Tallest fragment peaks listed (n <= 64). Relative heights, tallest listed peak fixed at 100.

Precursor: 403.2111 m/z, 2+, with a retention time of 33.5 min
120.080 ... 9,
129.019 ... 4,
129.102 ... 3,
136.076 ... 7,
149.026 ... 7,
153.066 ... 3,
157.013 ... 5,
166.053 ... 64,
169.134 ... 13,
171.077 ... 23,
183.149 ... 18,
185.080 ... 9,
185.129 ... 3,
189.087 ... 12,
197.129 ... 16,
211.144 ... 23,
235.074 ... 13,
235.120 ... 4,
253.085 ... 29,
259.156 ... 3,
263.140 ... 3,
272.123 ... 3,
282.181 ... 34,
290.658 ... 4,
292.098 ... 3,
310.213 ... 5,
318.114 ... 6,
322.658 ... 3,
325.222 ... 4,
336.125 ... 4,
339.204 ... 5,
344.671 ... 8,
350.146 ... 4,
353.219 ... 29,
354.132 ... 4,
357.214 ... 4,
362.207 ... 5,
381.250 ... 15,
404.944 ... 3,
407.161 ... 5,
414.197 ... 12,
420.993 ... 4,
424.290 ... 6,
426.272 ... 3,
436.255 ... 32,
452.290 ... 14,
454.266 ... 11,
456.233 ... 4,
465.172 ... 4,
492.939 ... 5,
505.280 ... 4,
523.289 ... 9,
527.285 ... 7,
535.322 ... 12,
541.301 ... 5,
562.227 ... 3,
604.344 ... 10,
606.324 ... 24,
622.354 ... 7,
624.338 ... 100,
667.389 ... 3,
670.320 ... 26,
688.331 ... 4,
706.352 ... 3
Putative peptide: VPLAATSM[Oxidation] (firm, 99%)
Calculated monoisotopic mass: 804.4051 Da | Precursor error: +3.1 ppm | Share of listed intensity explained: 42% | Bonds covered: 7 of 7 | Protein: OCIA domain-containing protein 1 (OCIAD1, Q9NX40) | Position in protein: 48-55
Explained peaks:
ion	m/z
y1+	166.053
a2+	169.134
y2-CH4SO+	189.087
b2+	197.129
y2-H2O+	235.074
y2+	253.085
internal PLA	282.181
b3+	310.213
y3-H2O+	336.125
internal PLAA	353.219
y3+	354.132
internal LAAT	357.214
b4+	381.250
y4-H2O+	407.161
a5+	424.290
b5+	452.290
internal PLAAT	454.266
b6-H2O+	535.322
internal PLAATS	541.301
b7-H2O+	622.354
y7-H2O+	688.331
y7+	706.352

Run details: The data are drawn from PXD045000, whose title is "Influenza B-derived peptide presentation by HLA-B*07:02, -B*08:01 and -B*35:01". Taxonomy: Homo sapiens. The sample: strain: C1R.B*35:01; material: B-lymphoblastoid cells; genotype: transfected with HLA-B*35:01; treatment: uninfected; extract: HLA class I peptides immunopurified with W6/32 antibody; fraction: pool 4. Protease digestion: not performed. Acquired on Q Exactive.